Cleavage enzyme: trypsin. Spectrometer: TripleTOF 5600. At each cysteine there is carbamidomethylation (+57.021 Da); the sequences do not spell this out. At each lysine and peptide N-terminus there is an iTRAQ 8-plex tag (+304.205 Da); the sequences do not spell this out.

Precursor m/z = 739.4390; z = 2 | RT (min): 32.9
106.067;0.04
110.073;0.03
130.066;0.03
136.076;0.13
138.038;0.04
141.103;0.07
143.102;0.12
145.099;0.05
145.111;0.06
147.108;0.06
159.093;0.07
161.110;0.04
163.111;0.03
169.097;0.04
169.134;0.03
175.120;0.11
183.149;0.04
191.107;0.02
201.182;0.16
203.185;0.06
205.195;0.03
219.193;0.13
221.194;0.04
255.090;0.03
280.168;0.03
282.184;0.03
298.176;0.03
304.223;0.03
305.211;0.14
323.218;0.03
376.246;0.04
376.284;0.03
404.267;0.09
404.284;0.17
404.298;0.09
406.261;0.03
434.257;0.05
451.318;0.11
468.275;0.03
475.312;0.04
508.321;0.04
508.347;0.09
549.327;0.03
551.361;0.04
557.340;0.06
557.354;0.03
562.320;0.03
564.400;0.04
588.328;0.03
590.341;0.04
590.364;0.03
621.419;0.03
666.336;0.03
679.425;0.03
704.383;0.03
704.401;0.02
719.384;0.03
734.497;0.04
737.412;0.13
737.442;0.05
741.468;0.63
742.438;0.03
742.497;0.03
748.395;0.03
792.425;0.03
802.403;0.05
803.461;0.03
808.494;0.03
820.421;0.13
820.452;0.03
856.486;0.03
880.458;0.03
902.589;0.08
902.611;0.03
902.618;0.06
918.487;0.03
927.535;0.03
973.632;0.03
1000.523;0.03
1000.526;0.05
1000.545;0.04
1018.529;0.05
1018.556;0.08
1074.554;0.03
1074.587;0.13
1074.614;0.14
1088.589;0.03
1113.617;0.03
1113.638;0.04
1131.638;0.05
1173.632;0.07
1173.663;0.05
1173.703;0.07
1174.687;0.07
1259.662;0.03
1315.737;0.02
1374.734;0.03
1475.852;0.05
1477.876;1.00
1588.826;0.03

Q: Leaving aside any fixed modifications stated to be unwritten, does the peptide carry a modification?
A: No, there is none to report.

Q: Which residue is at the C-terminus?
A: R, arginine.

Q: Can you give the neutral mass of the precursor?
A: Evaluating 2 × (m/z − 1.00728) gives 1476.863 Da.

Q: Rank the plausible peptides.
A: {"VFADPVTGLVR": "99%"}

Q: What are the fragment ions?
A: precursor+ at 1477.876, y7+ at 741.468, b1+ at 404.284, y10+ at 1074.587, b4+ at 737.412, y1+ at 175.120, b2+ at 551.361, y9+ at 927.535, a1+ at 376.284, y8+ at 856.486

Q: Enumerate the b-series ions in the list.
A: b1, b2 and b4.

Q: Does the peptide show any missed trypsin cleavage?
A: None were missed.

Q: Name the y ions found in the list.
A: y1, y7, y8, y9 and y10.